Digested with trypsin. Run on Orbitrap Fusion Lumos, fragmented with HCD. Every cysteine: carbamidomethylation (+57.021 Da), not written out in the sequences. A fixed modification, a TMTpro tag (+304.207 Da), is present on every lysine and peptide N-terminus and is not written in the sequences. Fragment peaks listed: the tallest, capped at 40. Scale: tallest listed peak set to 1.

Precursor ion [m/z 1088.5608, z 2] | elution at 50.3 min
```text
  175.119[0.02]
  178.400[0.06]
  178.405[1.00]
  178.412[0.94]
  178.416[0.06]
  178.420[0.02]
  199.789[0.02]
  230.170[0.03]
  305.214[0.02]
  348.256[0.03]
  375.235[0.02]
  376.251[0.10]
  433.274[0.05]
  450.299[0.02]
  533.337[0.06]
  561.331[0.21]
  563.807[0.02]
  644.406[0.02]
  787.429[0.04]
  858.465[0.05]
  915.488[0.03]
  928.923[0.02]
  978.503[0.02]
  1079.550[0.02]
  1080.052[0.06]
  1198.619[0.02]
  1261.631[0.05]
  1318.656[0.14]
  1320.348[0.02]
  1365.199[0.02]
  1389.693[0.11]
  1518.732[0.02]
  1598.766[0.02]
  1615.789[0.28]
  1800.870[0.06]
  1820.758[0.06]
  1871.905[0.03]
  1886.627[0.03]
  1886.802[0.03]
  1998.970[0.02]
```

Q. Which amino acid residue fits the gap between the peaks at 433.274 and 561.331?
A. The separation is 128.057, consistent with glutamine (Q) at residue mass 128.059.

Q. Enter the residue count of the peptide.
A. Peptide length = 18 residues.

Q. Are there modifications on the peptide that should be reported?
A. Modifications to report: none.

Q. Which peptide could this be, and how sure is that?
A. AGQPEAGPWSCSGVILSR (almost certain, 99%)

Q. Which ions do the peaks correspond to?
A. 175.12: y1, 305.21: whole tag, 348.26: a1, 375.24: y3, 376.25: b1, 433.27: b2, 533.34: a3, 561.33: b3, 644.41: y6, 787.43: b5, 858.47: b6, 915.49: b7, 978.50: y9, 1079.55: precursor-H2O(2+), 1080.05: precursor-NH3(2+), 1198.62: b9, 1261.63: y11, 1318.66: y12, 1389.69: y13, 1518.73: y14, 1598.77: y15-NH3, 1615.79: y15, 1800.87: y17